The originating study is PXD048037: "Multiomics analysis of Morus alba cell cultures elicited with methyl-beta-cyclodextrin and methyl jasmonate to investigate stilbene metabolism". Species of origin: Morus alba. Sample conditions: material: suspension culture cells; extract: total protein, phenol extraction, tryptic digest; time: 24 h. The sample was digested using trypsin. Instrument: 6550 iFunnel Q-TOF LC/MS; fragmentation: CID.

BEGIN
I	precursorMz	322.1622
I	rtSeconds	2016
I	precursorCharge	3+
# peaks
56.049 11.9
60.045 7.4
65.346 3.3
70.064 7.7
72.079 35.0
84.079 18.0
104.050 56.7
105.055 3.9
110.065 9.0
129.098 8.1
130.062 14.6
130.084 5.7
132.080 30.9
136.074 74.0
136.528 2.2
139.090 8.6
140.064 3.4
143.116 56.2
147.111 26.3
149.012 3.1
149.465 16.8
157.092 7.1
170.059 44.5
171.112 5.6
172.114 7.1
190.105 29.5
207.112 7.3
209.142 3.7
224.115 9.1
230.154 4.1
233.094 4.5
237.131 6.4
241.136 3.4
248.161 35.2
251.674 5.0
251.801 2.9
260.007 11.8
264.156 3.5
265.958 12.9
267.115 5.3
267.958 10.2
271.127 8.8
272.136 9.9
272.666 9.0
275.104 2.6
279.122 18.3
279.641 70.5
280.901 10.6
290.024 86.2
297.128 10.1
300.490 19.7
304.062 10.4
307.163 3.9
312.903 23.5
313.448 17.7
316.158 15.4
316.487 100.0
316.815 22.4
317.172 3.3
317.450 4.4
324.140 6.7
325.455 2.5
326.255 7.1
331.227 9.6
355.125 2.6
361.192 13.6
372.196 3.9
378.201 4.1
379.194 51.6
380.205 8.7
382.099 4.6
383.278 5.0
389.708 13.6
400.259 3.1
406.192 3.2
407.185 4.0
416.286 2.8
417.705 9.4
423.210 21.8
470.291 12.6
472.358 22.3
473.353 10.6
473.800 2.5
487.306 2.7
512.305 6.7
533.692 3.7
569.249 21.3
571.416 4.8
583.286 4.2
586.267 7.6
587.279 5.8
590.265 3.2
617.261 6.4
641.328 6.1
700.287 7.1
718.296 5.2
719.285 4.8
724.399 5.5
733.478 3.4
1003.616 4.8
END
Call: WHVYMTK (fairly high, 95%)
Calculated monoisotopic mass: 963.4637 Da; Error: +1.2 ppm; Backbone bonds with an ion: 5 of 6; Precursor neutral mass: 963.465 Da
Interpreted peaks: precursor-17(3+) 316.49; immonium Y 136.07; immonium M 104.05; y3 379.19; y2 248.16; immonium V 72.08; y3(2+) 190.11; y1 147.11; b3 423.21; immonium K-17 84.08; precursor-18(3+) 316.16; y3-18 361.19; b4 586.27; b2 324.14; y5 641.33; y1-17 130.08; y2-18 230.15; immonium M 13C 105.06